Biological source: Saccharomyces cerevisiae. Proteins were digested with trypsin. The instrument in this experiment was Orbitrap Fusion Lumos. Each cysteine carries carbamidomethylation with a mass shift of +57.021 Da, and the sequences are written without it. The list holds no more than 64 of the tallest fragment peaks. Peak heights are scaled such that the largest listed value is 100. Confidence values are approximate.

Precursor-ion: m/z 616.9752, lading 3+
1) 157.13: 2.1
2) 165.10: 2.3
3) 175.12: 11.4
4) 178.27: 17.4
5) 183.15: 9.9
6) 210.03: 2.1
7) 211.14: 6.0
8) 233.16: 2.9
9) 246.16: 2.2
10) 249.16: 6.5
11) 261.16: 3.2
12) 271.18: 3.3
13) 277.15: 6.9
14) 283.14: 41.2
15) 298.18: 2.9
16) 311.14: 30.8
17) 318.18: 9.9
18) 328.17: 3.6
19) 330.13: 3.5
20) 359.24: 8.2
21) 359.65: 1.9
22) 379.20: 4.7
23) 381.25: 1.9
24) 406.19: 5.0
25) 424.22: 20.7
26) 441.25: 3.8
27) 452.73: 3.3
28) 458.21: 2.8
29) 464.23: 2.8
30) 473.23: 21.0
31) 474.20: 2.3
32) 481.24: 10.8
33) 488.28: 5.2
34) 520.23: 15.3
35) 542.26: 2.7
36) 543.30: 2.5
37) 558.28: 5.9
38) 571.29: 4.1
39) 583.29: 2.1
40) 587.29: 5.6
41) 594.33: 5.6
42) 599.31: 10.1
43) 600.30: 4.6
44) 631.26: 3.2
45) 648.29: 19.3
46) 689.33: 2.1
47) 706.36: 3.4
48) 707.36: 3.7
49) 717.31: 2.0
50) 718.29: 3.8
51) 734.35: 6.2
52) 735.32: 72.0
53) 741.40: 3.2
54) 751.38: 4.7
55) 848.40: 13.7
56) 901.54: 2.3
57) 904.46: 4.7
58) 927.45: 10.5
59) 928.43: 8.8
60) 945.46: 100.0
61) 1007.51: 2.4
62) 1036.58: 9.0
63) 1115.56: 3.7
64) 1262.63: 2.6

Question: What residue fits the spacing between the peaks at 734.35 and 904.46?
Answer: The gap amounts to 170.11; the matching residue is lysine (K) with acetylation at residue mass 170.11.

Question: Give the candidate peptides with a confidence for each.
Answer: YFLYFK(+42.01)PLSQNCAR
Confidence: 90%

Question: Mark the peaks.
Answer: y1 = 175.12, PL-CO internal = 183.15, PL internal = 211.14, FL-CO internal = 233.16, y2 = 246.16, LY-CO internal = 249.16, FL internal = 261.16, LY internal = 277.15, a2 = 283.14, PLS internal = 298.18, b2 = 311.14, FK(+42.01) internal = 318.18, y6-NH3++ = 359.65, K(+42.01)PL internal = 381.25, y3 = 406.19, b3 = 424.22, b6++ = 452.73, y8-H2O++ = 464.23, y8++ = 473.23, YFK(+42.01) internal = 481.24, y4 = 520.23, y9++ = 558.28, FLYF internal = 571.29, b4 = 587.29, LYFK(+42.01) internal = 594.33, y5-NH3 = 631.26, y5 = 648.29, a5 = 706.36, y6-H2O = 717.31, y6-NH3 = 718.29, b5 = 734.35, y6 = 735.32, y7 = 848.40, b6 = 904.46, y8-H2O = 927.45, y8-NH3 = 928.43, y8 = 945.46, y9 = 1115.56, y10 = 1262.63

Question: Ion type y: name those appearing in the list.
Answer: y1, y2, y3, y4, y5, y6, y7, y8, y9 and y10.

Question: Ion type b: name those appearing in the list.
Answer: b2, b3, b4, b5 and b6.

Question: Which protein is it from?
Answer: DNA replication licensing factor MCM7 (MCM7, P38132), residues 200 to 213.